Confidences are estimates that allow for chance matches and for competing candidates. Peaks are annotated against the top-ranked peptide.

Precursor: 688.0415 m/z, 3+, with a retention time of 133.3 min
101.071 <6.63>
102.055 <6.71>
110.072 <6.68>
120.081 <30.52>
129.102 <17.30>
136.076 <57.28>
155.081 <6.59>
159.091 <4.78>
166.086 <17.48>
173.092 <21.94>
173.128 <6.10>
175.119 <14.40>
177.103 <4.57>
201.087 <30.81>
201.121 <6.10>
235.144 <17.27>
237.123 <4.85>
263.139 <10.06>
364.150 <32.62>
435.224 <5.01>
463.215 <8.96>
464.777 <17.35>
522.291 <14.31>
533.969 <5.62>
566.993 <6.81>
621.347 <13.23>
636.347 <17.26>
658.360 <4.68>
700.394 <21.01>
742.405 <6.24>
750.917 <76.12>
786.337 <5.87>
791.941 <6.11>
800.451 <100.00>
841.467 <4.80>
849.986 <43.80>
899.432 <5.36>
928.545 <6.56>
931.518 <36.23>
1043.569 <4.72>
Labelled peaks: {"immonium E": 102.055, "immonium Y": 136.076, "immonium W": 159.091, "a2": 173.092, "y1": 175.119, "b2": 201.087, "internal YV-CO": 235.144, "internal YV": 263.139, "b3": 364.150, "a4": 435.224, "b4": 463.215, "y7(2+)": 464.777, "y8(2+)": 522.291, "y14(3+)": 566.993, "y15(3+)": 621.347, "y10(2+)": 636.347, "y11(2+)": 700.394, "y12-NH3(2+)": 742.405, "y12(2+)": 750.917, "y13-NH3(2+)": 791.941, "y13(2+)": 800.451, "y14-NH3(2+)": 841.467, "y14(2+)": 849.986, "y7": 928.545, "y15(2+)": 931.518, "y8": 1043.569}
Assignment: AEYVVTKLDDLINWARR
P(correct): 99%
Backbone bonds with an ion: 9 of 16; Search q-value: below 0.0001; From protein: NADH dehydrogenase [ubiquinone] iron-sulfur protein 7, mitochondrial (Ndufs7, Q9DC70); Protein positions: 71-87; Species: Mus musculus; Observed mass: 2061.103 Da

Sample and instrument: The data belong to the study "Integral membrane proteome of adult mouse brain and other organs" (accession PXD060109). The sample originates from Mus musculus. Sample details: genotype: wild type; material: heart; extract: integral membrane fraction (carbonate-extracted); time: adult. Digestion: trypsin.